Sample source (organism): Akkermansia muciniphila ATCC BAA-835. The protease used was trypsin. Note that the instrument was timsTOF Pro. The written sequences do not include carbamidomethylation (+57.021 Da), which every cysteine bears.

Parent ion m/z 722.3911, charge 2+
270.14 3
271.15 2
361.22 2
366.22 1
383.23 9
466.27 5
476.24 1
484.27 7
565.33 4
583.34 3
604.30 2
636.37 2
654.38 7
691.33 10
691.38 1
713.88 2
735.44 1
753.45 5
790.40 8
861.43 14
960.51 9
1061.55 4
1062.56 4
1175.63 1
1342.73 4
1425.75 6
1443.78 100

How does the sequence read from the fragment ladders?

The precursor m/z of 722.3911 at charge 2+ translates to a neutral mass of 1442.768 Da.

y series (read from the C-terminus; start 19.018, water plus a proton):
y(n) 361.22: +342.20 = a gap of unknown composition
y(n) 476.24: +115.02 = D
y(n) 604.30: +128.06 = Q
y(n) 691.33: +87.03 = S
y(n) 790.40: +99.07 = V
y(n) 861.43: +71.03 = A
y(n) 960.51: +99.08 = V
y(n) 1061.55: +101.04 = T
y(n) 1342.73: +281.18 = a gap of unknown composition
From the end of the y ladder to the whole peptide (MH+): 101.04 = T

b ladder (N-terminus first), start = proton (1.007):
b(n) 270.14: +269.13 = a gap of unknown composition
b(n) 383.23: +113.09 = L/I
b(n) 484.27: +101.04 = T
b(n) 583.34: +99.07 = V
b(n) 654.38: +71.04 = A
b(n) 753.45: +99.07 = V

From b 270.14, y 1342.73 and the neutral mass: 168.09 = a gap that fits A + P (order open)

Result: T<gap 168.09>LTVAVSQD<gap 342.20>, incomplete where a mass is shown. Each L may be isoleucine.

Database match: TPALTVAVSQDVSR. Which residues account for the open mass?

168.09 = PA (calculated 168.090)
342.20 = VSR (calculated 342.202)
Peptide mass: 1442.773 Da (calculated).

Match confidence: 99%
Identified fragments: 361.22 (y3); 476.24 (y4); 604.30 (y5); 691.33 (y6); 790.40 (y7); 861.43 (y8); 960.51 (y9); 1061.55 (y10); 1342.73 (y13); 270.14 (b3); 383.23 (b4); 484.27 (b5); 583.34 (b6); 654.38 (b7); 753.45 (b8); 466.27 (b5-H2O); 565.33 (b6-H2O); 636.37 (b7-H2O); 735.44 (b8-H2O); 713.88 (p-NH3^2); 1443.78 (p); 1062.56 (y10 iso1)